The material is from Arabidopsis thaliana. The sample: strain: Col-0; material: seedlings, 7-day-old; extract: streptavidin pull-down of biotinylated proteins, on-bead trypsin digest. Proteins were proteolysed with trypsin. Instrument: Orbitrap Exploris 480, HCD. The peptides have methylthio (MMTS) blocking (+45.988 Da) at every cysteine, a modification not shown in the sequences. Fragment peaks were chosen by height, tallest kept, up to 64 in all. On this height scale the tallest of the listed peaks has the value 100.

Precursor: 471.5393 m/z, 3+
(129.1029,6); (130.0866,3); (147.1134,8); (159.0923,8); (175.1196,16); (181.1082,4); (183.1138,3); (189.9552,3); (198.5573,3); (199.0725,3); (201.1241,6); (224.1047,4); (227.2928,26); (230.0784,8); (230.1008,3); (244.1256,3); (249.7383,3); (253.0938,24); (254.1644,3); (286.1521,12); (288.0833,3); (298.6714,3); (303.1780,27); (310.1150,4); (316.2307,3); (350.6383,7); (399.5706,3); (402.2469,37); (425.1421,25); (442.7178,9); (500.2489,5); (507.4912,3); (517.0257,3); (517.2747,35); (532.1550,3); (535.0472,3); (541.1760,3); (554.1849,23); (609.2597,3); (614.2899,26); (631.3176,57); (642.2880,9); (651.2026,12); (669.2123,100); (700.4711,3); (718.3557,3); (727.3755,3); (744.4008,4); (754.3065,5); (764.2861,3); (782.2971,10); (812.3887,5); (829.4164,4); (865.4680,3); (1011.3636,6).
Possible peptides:
* HDGDEDLNDVQR | 99%
Theoretical neutral mass: 1411.5964 Da; Precursor error: -0.2 ppm; Share of listed intensity explained: 74%; Bond coverage: 10 of 11; Precursor neutral mass: 1411.596 Da; Residues whose order the peaks leave open: H1-D2
Labelled peaks:
175.1196  y1
303.1780  y2
402.2469  y3
517.2747  y4
631.3176  y5
744.4008  y6
253.0938  b2
310.1150  b3
425.1421  b4
554.1849  b5
669.2123  b6
782.2971  b7
1011.3636  b9
286.1521  y2-NH3
500.2489  y4-NH3
614.2899  y5-NH3
727.3755  y6-NH3
651.2026  b6-H2O
764.2861  b7-H2O
754.3065  a7
230.0784  internal-ND
288.0833  internal-DGD